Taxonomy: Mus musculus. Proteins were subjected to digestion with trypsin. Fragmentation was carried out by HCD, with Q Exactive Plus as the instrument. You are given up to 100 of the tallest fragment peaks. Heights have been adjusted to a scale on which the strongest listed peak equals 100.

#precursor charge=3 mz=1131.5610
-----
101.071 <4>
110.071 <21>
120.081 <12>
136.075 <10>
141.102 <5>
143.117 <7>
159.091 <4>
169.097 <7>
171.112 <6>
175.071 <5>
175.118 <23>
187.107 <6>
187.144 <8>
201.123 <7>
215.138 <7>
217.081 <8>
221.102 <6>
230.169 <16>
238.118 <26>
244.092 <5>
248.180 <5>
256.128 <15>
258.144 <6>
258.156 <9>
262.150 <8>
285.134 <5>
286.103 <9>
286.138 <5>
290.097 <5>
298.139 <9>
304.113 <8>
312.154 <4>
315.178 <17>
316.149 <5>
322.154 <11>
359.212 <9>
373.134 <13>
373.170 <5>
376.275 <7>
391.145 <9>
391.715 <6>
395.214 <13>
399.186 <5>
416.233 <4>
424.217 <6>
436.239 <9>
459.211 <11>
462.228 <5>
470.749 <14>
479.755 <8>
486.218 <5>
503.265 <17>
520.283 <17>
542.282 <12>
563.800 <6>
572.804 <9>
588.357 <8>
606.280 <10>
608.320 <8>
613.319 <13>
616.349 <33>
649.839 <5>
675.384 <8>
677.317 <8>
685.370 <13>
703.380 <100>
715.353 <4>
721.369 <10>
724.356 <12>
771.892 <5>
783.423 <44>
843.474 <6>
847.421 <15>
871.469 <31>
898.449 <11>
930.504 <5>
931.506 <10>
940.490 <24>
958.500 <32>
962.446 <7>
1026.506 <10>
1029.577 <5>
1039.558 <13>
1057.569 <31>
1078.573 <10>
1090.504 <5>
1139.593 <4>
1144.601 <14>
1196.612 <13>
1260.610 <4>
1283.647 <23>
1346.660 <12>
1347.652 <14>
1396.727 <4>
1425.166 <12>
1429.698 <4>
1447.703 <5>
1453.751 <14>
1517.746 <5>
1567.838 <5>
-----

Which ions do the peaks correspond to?
175.118 y1
322.154 y2
459.211 y3
606.280 y4
677.317 y5
847.421 y7
424.217 y7²⁺
962.446 y8
1090.504 y9
1260.610 y11
1347.652 y12
1517.746 y14
359.212 b1
416.233 b2
503.265 b3
616.349 b4
703.380 b5
871.469 b7
958.500 b8
1057.569 b9
1144.601 b10
1346.660 b12
1447.703 b13
258.156 y2-CH4SO
395.214 y3-CH4SO
542.282 y4-CH4SO
613.319 y5-CH4SO
783.423 y7-CH4SO
898.449 y8-CH4SO
1026.506 y9-CH4SO
1139.593 y10-CH4SO
1196.612 y11-CH4SO
1283.647 y12-CH4SO
1396.727 y13-CH4SO
1453.751 y14-CH4SO
685.370 b5-H2O
940.490 b8-H2O
1039.558 b9-H2O
1429.698 b13-H2O
588.357 a4
675.384 a5
843.474 a7
930.504 a8
1029.577 a9
141.102 internal-PA-CO
143.117 internal-LG-CO
169.097 internal-PA
171.112 internal-LG
175.071 internal-SS
187.107 internal-SV
187.144 internal-TL-CO
201.123 internal-SL
215.138 internal-TL
217.081 internal-DT
238.118 internal-SPA-H2O
244.092 internal-QD
256.128 internal-SPA
258.144 internal-GSL
285.134 internal-FH
286.103 internal-SDT-H2O
286.138 internal-DLG
290.097 internal-SSD
298.139 internal-LSD-H2O
304.113 internal-SDT
316.149 internal-LSD
373.170 internal-SDLG
391.145 internal-SSDT
101.071 imm(Q)
110.071 imm(H)
120.081 imm(F)
230.169 whole tag

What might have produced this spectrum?
(+229.16)-EGSLSPASVSSDTLSDLGISGLQDGLAFHM(+15.99)R
Match probability: 0.99
Also possible: none in contention